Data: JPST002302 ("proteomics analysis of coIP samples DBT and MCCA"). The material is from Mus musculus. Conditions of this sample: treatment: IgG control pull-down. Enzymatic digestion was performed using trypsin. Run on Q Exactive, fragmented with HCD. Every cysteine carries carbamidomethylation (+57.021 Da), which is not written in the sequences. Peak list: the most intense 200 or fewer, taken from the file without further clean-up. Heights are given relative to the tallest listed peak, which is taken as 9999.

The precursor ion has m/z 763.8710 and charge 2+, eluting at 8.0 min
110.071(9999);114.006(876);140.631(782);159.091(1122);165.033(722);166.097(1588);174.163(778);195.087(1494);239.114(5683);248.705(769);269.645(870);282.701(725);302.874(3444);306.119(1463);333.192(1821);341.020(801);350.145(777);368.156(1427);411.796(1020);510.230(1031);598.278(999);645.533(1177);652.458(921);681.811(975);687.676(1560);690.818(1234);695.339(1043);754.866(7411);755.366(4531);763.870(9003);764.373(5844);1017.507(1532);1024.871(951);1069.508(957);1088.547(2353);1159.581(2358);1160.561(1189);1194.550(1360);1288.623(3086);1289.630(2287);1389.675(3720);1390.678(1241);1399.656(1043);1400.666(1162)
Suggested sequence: HTEAAAAQREEWK
Conf.: 99%
PTMs: none; Molecular formula: C65H99N21O22; Monoisotopic mass: 1525.7274 Da; Precursor error: +0.1 ppm; From protein: Heterogeneous nuclear ribonucleoprotein D0 (Hnrnpd, Q60668); Position in protein: 86-98; Protein's organism: Mus musculus; Neutral mass: 1525.727 Da; Order taken from the database: A6-E11
Interpreted peaks: 110.071 (imm. H) | 159.091 (imm. W) | 239.114 (b2) | 333.192 (y2) | 350.145 (b3-H2O) | 368.156 (b3) | 510.230 (b5) | 681.811 (b12-H2O^2) | 690.818 (b12^2) | 695.339 (y12^2) | 754.866 (prec-H2O^2) | 755.366 (prec-H2O^2 13C) | 763.870 (prec^2) | 764.373 (prec^2 13C) | 1017.507 (y8) | 1088.547 (y9) | 1159.581 (y10) | 1194.550 (b11) | 1288.623 (y11) | 1289.630 (y11 13C) | 1389.675 (y12) | 1390.678 (y12 13C)